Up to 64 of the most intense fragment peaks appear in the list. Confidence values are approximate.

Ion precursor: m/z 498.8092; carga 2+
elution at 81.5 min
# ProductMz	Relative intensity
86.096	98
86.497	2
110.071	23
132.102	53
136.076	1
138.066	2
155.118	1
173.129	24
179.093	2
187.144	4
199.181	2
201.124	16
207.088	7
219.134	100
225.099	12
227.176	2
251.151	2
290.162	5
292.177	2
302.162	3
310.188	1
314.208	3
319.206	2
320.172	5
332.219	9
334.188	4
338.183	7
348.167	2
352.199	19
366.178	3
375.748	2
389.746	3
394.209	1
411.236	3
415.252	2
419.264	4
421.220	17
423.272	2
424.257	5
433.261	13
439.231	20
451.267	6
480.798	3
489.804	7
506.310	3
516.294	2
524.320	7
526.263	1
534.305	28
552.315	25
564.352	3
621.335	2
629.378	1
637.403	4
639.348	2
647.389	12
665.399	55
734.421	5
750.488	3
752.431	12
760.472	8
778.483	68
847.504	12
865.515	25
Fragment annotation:
ion	m/z
y(1) +L	132.102
y(2) +S	219.134
y(3) +I	332.219
b(3) +TLH	352.199
b(4) +S	439.231
b(5) +I	552.315
b(6) +I	665.399
b(7) +I	778.483
b(7) 2+	389.746
b(8) +S	865.515
b(8) 2+	433.261
y(2)-H2O	201.124
y(3)-H2O	314.208
b(3)-H2O	334.188
b(4)-H2O	421.220
b(5)-H2O	534.305
b(6)-H2O	647.389
b(7)-H2O	760.472
b(8)-H2O	847.504
b(8)-H2O 2+	424.257
a(2)	187.144
a(4)	411.236
a(5)	524.320
a(6)	637.403
a(7)	750.488
p-H2O 2+	489.804
int II-CO	199.181
int HS-H2O	207.088
int HS	225.099
int II	227.176
int LH	251.151
int LHS-H2O	320.172
int LHS	338.183
int LHSI	451.267
immonium L/I	86.096
immonium H	110.071
Top hit: TLHSIIISL
How sure: very high, 99%
Modified residues: none
Error: +2.3 ppm
Share of listed intensity explained: 88%
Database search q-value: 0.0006
Protein: Protein fem-1 homolog B (FEM1B, Q9UK73)
Position in protein: 551-559
Order not fixed by the main ion series: T1-H3

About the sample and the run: The biological source of the sample is Homo sapiens. Experimental condition: run type: fraction series; strain: SK-N-MC expressing HLA-A*02:01; material: cells; health: Ewing sarcoma; treatment: interferon gamma; dose: 100 IU/mL; time: 24 h; extract: HLA class I peptides (bb7.2 immunoprecipitation); fraction: 3. No protease step here; the peptides were measured undigested. Run on Orbitrap Fusion, fragmented with HCD.